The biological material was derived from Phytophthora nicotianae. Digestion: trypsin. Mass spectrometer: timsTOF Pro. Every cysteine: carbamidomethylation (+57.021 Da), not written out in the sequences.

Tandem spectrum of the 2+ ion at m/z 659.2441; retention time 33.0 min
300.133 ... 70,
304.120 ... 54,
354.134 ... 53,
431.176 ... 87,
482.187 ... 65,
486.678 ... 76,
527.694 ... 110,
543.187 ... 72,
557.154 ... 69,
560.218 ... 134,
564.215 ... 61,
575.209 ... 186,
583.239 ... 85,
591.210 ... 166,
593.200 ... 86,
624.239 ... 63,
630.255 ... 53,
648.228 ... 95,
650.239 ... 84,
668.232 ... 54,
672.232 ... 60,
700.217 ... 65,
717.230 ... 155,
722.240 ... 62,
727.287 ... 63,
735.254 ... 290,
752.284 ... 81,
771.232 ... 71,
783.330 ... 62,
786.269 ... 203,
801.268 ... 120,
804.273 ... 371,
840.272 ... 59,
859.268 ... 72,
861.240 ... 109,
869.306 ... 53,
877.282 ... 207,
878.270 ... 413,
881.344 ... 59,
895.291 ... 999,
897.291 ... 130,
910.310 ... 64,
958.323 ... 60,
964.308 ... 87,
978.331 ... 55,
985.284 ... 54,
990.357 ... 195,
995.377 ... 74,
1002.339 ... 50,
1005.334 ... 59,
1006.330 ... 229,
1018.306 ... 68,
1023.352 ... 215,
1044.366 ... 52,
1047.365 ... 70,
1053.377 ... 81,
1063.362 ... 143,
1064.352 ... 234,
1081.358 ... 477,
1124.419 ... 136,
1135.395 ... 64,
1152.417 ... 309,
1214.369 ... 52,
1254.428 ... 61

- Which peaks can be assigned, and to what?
  895.291: b8; 1081.358: b9; 878.270: b8-NH3; 1152.417: b10; 735.254: b7; 1064.352: b9-NH3; 877.282: b8-H2O; 591.210: b5; 1063.362: b9-H2O; 1124.419: a10; 648.228: b6; 431.176: b4; 583.239: y4; 650.239: precursor-H2O++; 1053.377: a9; 300.133: b3; 1135.395: b10-NH3; 727.287: y6; 869.306: y7-H2O

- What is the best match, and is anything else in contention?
  NQGMCGSCWAF
Est. probability: 99%